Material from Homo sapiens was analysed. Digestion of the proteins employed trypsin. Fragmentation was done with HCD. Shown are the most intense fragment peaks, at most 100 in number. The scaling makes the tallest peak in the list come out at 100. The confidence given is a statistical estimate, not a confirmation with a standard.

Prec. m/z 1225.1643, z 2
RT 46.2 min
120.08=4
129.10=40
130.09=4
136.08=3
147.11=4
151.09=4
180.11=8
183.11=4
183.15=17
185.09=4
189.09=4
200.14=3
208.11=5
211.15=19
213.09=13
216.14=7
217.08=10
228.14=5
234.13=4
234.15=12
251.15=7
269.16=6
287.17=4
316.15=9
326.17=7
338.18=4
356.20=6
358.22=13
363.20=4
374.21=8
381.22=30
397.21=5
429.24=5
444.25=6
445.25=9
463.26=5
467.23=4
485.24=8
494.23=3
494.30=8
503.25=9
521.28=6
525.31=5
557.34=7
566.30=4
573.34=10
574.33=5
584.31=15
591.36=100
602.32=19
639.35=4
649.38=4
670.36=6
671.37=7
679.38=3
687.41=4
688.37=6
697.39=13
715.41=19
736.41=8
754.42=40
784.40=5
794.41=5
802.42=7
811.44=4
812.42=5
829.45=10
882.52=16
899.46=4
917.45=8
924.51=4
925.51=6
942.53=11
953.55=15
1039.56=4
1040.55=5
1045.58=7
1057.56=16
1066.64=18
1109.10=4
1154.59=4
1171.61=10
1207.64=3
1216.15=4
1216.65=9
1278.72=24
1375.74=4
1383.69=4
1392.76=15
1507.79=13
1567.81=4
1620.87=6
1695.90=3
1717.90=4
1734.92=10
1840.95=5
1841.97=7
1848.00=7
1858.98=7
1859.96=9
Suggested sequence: GTKSEVLNIDNPDLAKYPLFSK [very high]
Modified residues: none | Formula: C111H177N27O35 | Explained intensity: 85%
Marked peaks: 120.08 (imm. F) | 129.10 (y1-H2O) | 130.09 (y1-NH3) | 136.08 (imm. Y) | 147.11 (y1) | 183.15 (int(PL-CO)) | 185.09 (int(PD-CO)) | 189.09 (int(SE-CO)) | 200.14 (int(AK)) | 211.15 (int(PL)) | 213.09 (int(PD)) | 216.14 (y2-H2O) | 217.08 (int(SE)) | 228.14 (int(LN)) | 234.15 (y2) | 269.16 (b3-H2O) | 287.17 (b3) | 316.15 (int(SEV)) | 326.17 (int(PDL)) | 356.20 (b4-H2O) | 358.22 (int(PLF)) | 363.20 (y3-H2O) | 374.21 (b4) | 381.22 (y3) | 397.21 (int(PDLA)) | 429.24 (int(SEVL)) | 444.25 (int(KSEV)) | 445.25 (int(PLFS)) | 485.24 (b5-H2O) | 494.30 (y4) | 503.25 (b5) | 521.28 (int(YPLF)) | 525.31 (int(PDLAK)) | 573.34 (y5-H2O) | 574.33 (y5-NH3) | 584.31 (b6-H2O) | 591.36 (y5) | 602.32 (b6) | 687.41 (a7) | 688.37 (y12-NH3++) | 697.39 (b7-H2O) | 715.41 (b7) | 736.41 (y6-H2O) | 754.42 (y6) | 811.44 (b8-H2O) | 812.42 (b8-NH3) | 829.45 (b8) | 882.52 (y7) | 924.51 (y16++) | 925.51 (b9-NH3) | 942.53 (b9) | 953.55 (y8) | 1039.56 (b10-H2O) | 1057.56 (b10) | 1066.64 (y9) | 1154.59 (b11-NH3) | 1171.61 (b11) | 1216.15 (precursor-H2O++) | 1216.65 (precursor-NH3++) | 1278.72 (y11) | 1375.74 (y12-NH3) | 1383.69 (b13) | 1392.76 (y12) | 1507.79 (y13) | 1567.81 (b15) | 1620.87 (y14) | 1695.90 (b16) | 1717.90 (y15-NH3) | 1734.92 (y15) | 1840.95 (b17-H2O) | 1841.97 (b17-H2O isotope) | 1848.00 (y16) | 1858.98 (b17)